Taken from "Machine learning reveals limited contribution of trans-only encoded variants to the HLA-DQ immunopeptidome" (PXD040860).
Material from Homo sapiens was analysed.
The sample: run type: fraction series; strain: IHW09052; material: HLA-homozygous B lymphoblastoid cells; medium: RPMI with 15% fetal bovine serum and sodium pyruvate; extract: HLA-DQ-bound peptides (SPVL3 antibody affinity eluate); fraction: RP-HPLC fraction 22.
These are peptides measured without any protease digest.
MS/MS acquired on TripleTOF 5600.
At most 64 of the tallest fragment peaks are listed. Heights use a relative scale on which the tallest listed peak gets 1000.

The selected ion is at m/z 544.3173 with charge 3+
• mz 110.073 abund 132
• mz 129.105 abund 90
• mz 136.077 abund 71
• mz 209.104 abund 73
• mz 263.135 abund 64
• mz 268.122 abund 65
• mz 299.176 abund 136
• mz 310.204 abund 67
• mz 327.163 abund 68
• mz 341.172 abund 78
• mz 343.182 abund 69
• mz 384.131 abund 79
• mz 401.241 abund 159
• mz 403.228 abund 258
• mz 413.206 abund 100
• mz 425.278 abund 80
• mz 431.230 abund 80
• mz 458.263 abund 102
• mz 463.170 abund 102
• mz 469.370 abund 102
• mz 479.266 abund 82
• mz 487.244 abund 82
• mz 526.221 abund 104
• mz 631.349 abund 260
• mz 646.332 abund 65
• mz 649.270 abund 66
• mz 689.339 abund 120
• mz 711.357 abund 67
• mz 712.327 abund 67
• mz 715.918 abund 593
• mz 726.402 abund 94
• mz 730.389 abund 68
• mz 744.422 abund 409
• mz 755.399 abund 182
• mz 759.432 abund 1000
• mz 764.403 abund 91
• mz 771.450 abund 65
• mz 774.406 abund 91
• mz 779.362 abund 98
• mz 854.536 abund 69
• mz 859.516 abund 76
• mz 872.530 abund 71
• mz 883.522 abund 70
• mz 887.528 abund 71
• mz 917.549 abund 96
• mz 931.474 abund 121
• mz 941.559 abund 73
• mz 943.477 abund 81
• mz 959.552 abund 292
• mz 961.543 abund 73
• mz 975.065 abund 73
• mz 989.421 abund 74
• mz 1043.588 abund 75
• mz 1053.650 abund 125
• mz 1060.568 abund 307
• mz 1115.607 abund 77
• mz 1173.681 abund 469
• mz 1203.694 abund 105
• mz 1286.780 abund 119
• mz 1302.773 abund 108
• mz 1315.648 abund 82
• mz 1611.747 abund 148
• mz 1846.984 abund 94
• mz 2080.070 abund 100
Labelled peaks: b4-H2O+ = 327.163; y3+ = 403.228; b5+ = 458.263; y5+ = 631.349; y13++ = 715.918; y6-H2O+ = 726.402; y6+ = 744.422; b8+ = 759.432; y7+ = 872.530; b9+ = 887.528; y8-H2O+ = 941.559; y8+ = 959.552; y9-NH3+ = 1043.588; y10+ = 1173.681; y11+ = 1286.780
Candidates:
1. ISGSIITSKILDREV 99%
Chemical formula: C71H127N19O24; Precursor error: -0.0 ppm; Intensity explained: 46%; Bonds covered: 8 of 14; Order taken from the database: I1-S2, G3-S4, I6-T7, L11-D12, R13-V15